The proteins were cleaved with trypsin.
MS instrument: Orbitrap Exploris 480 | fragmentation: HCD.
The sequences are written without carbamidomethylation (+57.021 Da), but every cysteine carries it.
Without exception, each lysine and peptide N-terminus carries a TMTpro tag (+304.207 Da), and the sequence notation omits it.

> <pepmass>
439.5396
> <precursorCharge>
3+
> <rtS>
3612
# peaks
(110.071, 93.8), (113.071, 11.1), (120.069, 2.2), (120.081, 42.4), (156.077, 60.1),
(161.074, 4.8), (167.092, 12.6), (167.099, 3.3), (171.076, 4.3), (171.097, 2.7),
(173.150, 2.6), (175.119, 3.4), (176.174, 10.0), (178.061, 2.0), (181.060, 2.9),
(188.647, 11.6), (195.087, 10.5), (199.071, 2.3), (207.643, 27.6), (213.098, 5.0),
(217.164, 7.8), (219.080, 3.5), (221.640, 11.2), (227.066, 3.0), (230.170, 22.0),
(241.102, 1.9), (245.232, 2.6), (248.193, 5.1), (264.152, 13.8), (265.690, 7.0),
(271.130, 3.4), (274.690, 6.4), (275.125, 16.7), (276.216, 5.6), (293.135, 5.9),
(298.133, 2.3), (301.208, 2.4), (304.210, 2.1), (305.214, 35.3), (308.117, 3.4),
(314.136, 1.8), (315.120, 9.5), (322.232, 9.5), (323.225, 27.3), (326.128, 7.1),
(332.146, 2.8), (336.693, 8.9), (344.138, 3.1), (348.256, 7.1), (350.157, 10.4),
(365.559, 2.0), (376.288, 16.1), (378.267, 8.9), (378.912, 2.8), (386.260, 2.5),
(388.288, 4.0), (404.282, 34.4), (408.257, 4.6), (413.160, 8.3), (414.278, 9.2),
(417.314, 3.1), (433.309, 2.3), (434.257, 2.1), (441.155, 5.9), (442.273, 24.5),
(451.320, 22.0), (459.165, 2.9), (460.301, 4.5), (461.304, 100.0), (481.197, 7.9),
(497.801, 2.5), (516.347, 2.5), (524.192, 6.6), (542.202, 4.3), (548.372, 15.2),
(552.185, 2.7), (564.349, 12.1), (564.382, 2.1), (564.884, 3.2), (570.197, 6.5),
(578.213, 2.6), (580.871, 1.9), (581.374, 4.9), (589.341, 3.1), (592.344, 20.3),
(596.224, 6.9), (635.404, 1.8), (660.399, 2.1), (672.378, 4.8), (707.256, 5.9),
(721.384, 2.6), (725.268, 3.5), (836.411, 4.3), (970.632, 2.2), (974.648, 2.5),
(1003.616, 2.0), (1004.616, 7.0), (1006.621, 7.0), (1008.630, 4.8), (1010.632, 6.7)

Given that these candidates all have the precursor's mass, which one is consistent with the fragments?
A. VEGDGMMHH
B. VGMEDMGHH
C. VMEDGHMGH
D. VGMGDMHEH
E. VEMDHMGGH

Option B. Matched b and y ions per candidate: 3 for A, 12 for B, 7 for C, 5 for D and 3 for E.

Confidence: 99%
Ions assigned: immonium H at 110.071, y1 at 156.077, y4^2 at 241.102, y2-18 at 275.125, y2 at 293.135, tag ion at 305.214, internal MGH at 326.128, y3-18 at 332.146, y3 at 350.157, a1 at 376.288, b1 at 404.282, a2 at 433.309, internal DMGH at 441.155, b2 at 461.304, y4 at 481.197, a3 at 564.349, y5-18 at 578.213, b3 at 592.344, y5 at 596.224, y6-18 at 707.256, b4 at 721.384, y6 at 725.268, b5 at 836.411